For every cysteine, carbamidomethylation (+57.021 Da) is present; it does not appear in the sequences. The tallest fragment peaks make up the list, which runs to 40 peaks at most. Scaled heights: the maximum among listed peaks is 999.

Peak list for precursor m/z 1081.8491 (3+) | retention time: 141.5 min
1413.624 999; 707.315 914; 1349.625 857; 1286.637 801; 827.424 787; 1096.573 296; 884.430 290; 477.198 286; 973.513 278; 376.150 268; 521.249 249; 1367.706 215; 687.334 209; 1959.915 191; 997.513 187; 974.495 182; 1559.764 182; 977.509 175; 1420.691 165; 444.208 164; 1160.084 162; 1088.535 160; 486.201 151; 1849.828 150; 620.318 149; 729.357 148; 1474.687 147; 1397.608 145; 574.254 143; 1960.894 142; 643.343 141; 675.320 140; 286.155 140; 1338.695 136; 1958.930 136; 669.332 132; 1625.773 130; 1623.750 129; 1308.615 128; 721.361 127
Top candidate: HMSSILGSALVTSPLCDGMPTNFPSPEELR - strong, 90%
Modified residues: only the fixed ones | Theoretical neutral mass: 3242.5410 Da | Share of listed intensity explained: 41% | Cleavages seen: 12 of 29 | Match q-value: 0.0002 | Protein: Phosphoinositide phospholipase C (PLCD1, A0A671YCM3) | Species: Sparus aurata | Observed mass: 3242.525 Da | Residues whose order the peaks leave open: H1-L6, G7-A9, T12-S13, P14-D17, G18-M19, P20-T21, P24-S25, E27-R30
Peak annotations: {"486.201": "internal-PLCD", "643.343": "y5", "669.332": "b6", "827.424": "y7", "884.430": "b9", "974.495": "y8", "997.513": "b10", "1088.535": "y9", "1096.573": "b11", "1286.637": "y11", "1349.625": "b26^2", "1474.687": "y13", "1959.915": "y17"}

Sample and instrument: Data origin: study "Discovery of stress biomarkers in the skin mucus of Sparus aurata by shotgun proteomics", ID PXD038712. Taxonomy: Sparus aurata. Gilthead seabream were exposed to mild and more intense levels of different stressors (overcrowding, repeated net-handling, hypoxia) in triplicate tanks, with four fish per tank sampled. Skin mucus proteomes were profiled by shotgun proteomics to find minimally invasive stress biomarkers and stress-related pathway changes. Conditions of this sample: material: skin mucus; treatment: hypoxia. The peptides result from digestion with trypsin. Data acquired on Q Exactive.